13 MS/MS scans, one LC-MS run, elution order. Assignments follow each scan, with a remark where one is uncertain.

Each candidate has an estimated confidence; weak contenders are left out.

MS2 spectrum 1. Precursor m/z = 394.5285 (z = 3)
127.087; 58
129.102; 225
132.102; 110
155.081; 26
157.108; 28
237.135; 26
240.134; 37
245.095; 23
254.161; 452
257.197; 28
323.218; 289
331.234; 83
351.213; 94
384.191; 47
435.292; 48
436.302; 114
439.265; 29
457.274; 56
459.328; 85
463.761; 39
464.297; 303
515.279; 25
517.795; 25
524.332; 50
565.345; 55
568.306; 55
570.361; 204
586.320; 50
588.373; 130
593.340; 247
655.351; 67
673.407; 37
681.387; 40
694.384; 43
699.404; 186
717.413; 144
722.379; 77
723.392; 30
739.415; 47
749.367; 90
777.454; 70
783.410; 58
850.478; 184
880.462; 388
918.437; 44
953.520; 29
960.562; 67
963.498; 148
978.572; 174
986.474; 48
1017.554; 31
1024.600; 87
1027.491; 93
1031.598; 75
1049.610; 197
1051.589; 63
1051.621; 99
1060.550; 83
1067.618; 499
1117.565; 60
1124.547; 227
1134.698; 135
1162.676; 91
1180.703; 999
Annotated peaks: 132.10 y1 +L | 655.35 y5 | 783.41 y6 +Q | 880.46 y7 +P | 1027.49 y8 +M(ox) | 1124.55 y9 +P | 155.08 b2 +GP | 963.50 y8-64 | 1060.55 y9-64 | 986.47 b9-64 | 127.09 a2
Interpretation: GPM(ox)PQTREHL
ID confidence: 0.90
Formula: C49H80N16O16S
Mass error: -1.9 ppm
Precursor neutral mass: 1180.564 Da

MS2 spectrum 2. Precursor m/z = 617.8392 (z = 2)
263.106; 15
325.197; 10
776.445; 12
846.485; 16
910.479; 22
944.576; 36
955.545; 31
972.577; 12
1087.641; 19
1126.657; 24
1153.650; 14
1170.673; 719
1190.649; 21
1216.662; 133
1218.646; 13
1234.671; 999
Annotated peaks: 263.11 y2 +PM(ox) | 910.48 y8 | 325.20 b3 +APR | 776.45 b7 | 972.58 b9 +PV | 846.49 y8-64 | 955.55 b9-17 | 944.58 a9 | 1234.67 precursor
Interpretation: APRPTPRPVPM(ox)
ID confidence: 0.90
Formula: C54H91N17O14S
Mass error: -1.1 ppm
Precursor neutral mass: 1233.664 Da

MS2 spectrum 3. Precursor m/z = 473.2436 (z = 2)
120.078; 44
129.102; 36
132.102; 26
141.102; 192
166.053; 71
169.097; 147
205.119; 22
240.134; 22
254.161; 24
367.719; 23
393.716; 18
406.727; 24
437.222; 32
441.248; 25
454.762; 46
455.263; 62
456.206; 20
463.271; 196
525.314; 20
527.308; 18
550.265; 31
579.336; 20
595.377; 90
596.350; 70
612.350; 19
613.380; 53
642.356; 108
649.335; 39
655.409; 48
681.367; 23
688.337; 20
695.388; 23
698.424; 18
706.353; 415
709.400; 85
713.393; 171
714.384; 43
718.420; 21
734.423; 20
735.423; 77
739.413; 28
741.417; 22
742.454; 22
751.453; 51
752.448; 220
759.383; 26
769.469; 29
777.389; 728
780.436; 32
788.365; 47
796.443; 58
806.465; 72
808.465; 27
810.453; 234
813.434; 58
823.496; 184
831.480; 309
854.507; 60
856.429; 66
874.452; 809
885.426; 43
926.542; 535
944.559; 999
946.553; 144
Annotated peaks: 166.05 y1 +M(ox) | 550.27 y4 +REV | 649.34 y5 +V | 706.35 y6 +G | 777.39 y7 +A | 874.45 y8 +P | 169.10 b2 +AP | 240.13 b3 +A | 681.37 b7 | 780.44 b8 +V | 642.36 y6-64 | 688.34 y6-18 | 713.39 y7-64 | 759.38 y7-18 | 856.43 y8-18 | 141.10 a2 | 441.25 precursor-64^2+
Interpretation: APAGVREVM(ox)
ID confidence: 0.99
Formula: C39H68N12O13S
Mass error: -2.4 ppm
Precursor neutral mass: 944.473 Da

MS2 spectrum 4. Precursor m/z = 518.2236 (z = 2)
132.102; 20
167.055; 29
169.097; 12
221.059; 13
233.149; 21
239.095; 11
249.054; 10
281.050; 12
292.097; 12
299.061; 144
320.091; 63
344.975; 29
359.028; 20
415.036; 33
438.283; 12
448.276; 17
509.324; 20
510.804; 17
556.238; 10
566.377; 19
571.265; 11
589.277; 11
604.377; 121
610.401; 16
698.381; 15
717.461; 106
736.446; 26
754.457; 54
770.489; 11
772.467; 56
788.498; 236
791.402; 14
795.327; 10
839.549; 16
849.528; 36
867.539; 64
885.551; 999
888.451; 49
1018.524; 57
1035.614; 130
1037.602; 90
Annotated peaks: 132.10 y1 +L | 556.24 b5
Interpretation: TPNNEM(ox)NSL
ID confidence: 0.40
Precursor neutral mass: 1034.433 Da

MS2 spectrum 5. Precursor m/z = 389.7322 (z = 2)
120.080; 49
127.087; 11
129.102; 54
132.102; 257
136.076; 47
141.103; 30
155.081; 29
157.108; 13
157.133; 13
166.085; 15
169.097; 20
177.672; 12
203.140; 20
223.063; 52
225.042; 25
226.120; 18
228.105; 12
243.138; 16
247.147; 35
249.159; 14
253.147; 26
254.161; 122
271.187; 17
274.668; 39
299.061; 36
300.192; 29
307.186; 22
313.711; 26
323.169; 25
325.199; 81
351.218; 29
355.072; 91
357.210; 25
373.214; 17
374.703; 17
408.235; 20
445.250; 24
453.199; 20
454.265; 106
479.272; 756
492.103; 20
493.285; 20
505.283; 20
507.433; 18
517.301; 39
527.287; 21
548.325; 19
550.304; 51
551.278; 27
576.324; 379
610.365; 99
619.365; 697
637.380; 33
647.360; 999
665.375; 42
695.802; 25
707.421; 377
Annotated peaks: 132.10 y1 +L | 203.14 y2 +A | 300.19 y3 +P | 357.21 y4 +G | 454.27 y5 +P | 254.16 b2 +RP | 325.20 b3 +A | 479.27 b5 +PG | 576.32 b6 +P | 647.36 b7 +A | 307.19 b3-18 | 619.37 a7 | 127.09 internal PG-28 | 141.10 internal PA-28 | 155.08 internal PG | 169.10 internal PA | 226.12 internal APG | 323.17 internal PAPG
Interpretation: RPAPGPAL
ID confidence: 0.90
Formula: C35H59N11O9
Mass error: +0.2 ppm
Precursor neutral mass: 777.450 Da

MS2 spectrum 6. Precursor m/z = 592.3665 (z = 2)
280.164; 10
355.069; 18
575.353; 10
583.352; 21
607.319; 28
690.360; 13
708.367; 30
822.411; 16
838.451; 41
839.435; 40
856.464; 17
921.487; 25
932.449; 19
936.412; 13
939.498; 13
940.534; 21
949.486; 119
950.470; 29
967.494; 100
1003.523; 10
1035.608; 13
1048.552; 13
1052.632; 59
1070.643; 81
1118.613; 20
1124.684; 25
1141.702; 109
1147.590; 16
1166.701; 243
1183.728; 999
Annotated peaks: none
Interpretation: no confident match
Precursor neutral mass: 1182.718 Da

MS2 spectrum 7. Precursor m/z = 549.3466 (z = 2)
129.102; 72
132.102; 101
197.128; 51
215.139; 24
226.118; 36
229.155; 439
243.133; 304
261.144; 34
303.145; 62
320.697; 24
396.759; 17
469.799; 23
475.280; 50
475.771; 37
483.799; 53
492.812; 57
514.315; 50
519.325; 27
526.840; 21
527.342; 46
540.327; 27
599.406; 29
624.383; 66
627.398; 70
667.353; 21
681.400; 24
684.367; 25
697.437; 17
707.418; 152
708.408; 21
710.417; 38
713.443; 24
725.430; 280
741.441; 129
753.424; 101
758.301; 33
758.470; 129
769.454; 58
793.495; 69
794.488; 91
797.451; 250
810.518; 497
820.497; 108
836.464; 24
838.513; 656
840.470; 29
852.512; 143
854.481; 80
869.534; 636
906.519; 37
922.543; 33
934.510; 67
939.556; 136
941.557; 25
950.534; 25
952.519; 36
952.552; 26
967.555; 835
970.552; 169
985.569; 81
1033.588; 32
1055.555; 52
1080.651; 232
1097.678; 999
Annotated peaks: 132.10 y1 +L | 229.16 y2 +P | 514.32 b4 | 627.40 b5 +I | 741.44 b6 +N | 869.53 b7 +K | 483.80 b8^2+ +P | 852.51 b7-17 | 475.28 b8-17^2+ | 599.41 a5 | 713.44 a6 | 1097.68 precursor
Interpretation: RPLFINKPL
ID confidence: 0.85
Formula: C53H88N14O11
Mass error: +2.7 ppm
Precursor neutral mass: 1096.679 Da

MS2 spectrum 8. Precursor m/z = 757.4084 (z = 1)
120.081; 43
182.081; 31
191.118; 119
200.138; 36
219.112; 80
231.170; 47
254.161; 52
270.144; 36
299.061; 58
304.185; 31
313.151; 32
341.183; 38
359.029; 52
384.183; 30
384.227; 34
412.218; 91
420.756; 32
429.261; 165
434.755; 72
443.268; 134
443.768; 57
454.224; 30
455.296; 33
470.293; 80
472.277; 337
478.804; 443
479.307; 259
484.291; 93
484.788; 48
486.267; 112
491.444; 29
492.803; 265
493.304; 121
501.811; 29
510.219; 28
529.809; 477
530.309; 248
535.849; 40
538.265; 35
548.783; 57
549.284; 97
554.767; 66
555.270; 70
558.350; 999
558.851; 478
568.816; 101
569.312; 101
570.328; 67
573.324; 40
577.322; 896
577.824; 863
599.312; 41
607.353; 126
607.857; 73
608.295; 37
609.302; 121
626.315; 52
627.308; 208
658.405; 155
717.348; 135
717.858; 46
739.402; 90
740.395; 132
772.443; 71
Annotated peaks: 304.19 y3 +TAL | 472.28 y5 +PA | 454.22 b5 | 555.27 b6 +T | 626.32 b7 +A | 608.30 b7-18 | 739.40 precursor-18 | 740.40 precursor-17
Interpretation: DGLPATAL
ID confidence: 0.65
Lower-ranked matches: SPTPATAL - 0.15
The fragments do not clearly separate these candidates.
Precursor neutral mass: 756.401 Da

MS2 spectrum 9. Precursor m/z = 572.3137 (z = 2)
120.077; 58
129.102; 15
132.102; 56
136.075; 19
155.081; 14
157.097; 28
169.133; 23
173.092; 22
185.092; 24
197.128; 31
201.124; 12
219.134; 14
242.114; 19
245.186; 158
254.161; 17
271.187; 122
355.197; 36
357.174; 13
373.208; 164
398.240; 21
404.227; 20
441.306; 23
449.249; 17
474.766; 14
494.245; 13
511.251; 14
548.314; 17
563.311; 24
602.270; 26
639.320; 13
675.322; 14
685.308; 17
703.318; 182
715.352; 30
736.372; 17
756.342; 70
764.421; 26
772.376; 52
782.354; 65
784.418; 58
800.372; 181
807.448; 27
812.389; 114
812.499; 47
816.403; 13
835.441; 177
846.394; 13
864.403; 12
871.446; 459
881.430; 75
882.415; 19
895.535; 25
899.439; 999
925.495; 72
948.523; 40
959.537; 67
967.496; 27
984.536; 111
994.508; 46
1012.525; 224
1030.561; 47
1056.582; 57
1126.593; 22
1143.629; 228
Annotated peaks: 132.10 y1 +L | 245.19 y2 +L | 441.31 y4 +PV | 812.50 y7 +NRT | 959.54 y8 +M(ox) | 1056.58 y9 +P | 185.09 b2 +SP | 602.27 b5 +M(ox)NR | 703.32 b6 +T | 800.37 b7 +P | 899.44 b8 +V | 1012.53 b9 +L | 398.24 y7-17^2+ | 895.54 y8-64 | 639.32 b6-64 | 685.31 b6-18 | 736.37 b7-64 | 782.35 b7-18 | 835.44 b8-64 | 881.43 b8-18 | 882.42 b8-17 | 948.52 b9-64 | 994.51 b9-18 | 157.10 a2 | 675.32 a6 | 772.38 a7 | 871.45 a8 | 563.31 precursor-18^2+ | 169.13 internal PV-28 | 197.13 internal PV
Interpretation: SPM(ox)NRTPVLL
ID confidence: 0.99
Formula: C49H86N14O15S
Mass error: +0.9 ppm
Precursor neutral mass: 1142.613 Da

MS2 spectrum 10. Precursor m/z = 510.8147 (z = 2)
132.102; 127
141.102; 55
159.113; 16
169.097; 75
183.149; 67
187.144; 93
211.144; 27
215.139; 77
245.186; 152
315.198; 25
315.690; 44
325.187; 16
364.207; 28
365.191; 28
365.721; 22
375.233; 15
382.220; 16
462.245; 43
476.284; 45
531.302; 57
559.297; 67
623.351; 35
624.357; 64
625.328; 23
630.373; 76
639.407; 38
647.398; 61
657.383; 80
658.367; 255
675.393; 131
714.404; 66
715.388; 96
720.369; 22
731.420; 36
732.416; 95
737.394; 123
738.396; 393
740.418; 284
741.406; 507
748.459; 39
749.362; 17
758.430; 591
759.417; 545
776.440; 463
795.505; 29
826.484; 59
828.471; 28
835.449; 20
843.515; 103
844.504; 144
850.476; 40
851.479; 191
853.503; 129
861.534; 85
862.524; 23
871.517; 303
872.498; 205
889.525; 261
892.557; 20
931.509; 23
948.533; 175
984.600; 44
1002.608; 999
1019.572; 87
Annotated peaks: 132.10 y1 +I | 245.19 y2 +L | 639.41 y6 | 795.51 y7 +R | 892.56 y8 +P | 382.22 b3 +QPR | 675.39 b6 +PPV | 776.44 b7 +T | 889.53 b8 +L | 364.21 b3-18 | 365.19 b3-17 | 462.25 b4-17 | 559.30 b5-17 | 657.38 b6-18 | 658.37 b6-17 | 758.43 b7-18 | 759.42 b7-17 | 871.52 b8-18 | 872.50 b8-17 | 647.40 a6 | 861.53 a8 | 187.14 internal TL-28 | 215.14 internal TL
Interpretation: QPRPPVTLI
ID confidence: 0.99
Formula: C47H81N13O12
Mass error: +2.0 ppm
Precursor neutral mass: 1019.615 Da

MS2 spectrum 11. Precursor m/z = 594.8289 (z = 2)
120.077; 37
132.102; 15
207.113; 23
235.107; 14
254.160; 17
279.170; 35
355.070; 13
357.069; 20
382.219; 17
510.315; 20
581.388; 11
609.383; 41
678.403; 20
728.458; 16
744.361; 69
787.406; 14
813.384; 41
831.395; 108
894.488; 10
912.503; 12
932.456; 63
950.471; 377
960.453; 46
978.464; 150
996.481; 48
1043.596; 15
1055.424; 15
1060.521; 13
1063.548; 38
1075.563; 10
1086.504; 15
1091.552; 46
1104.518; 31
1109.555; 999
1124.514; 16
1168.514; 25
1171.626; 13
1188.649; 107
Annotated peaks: none
Interpretation: unknown
Precursor neutral mass: 1187.643 Da

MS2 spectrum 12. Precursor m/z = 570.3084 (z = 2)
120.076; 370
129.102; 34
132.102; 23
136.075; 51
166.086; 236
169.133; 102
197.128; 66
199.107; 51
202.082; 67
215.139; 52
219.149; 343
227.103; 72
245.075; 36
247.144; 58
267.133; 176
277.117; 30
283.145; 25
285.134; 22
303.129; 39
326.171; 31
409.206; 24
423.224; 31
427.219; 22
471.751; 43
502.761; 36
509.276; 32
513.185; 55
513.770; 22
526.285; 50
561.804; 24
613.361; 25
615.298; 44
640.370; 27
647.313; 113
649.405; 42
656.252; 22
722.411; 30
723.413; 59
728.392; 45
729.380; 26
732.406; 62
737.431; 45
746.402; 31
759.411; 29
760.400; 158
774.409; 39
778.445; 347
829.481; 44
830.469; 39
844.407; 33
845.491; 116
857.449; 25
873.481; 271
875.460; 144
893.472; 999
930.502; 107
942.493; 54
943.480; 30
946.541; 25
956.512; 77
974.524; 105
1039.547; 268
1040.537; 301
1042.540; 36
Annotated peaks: 166.09 y1 +F | 267.13 y2 +T | 893.47 y7 | 247.14 b2 +FV | 647.31 b5 +ERD | 760.40 b6 +I | 873.48 b7 +L | 974.52 b8 +T | 875.46 y7-18 | 956.51 b8-18 | 219.15 a2 | 732.41 a6 | 845.49 a7 | 197.13 internal LT-18 | 215.14 internal LT
Interpretation: FVERDILTF
ID confidence: 0.85
Formula: C54H82N12O15
Mass error: -0.0 ppm
Precursor neutral mass: 1138.602 Da

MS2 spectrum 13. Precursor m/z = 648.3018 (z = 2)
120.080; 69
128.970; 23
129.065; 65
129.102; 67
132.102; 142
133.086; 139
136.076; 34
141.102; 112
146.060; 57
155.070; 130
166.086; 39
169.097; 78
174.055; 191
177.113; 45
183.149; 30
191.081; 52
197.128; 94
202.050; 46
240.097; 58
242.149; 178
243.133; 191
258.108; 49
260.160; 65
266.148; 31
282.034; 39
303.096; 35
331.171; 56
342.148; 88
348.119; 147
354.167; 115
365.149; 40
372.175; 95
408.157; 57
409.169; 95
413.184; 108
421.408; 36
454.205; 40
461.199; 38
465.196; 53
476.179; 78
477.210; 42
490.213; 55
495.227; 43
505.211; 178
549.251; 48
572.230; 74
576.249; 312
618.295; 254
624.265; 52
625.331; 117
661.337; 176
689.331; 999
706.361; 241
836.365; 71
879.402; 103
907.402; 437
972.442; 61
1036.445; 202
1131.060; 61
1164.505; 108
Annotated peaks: none
Interpretation: no peptide assigned
Precursor neutral mass: 1294.589 Da

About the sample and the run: Sample from Homo sapiens. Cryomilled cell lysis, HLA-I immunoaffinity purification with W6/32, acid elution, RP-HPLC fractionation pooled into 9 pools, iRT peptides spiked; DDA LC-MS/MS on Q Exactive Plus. Conditions of this sample: strain: C1R.B*07:02; material: B-lymphoblastoid cells; genotype: transfected with HLA-B*07:02; treatment: uninfected; extract: HLA class I peptides immunopurified with W6/32 antibody; fraction: pool 1. The experiment did not involve protease digestion of the sample.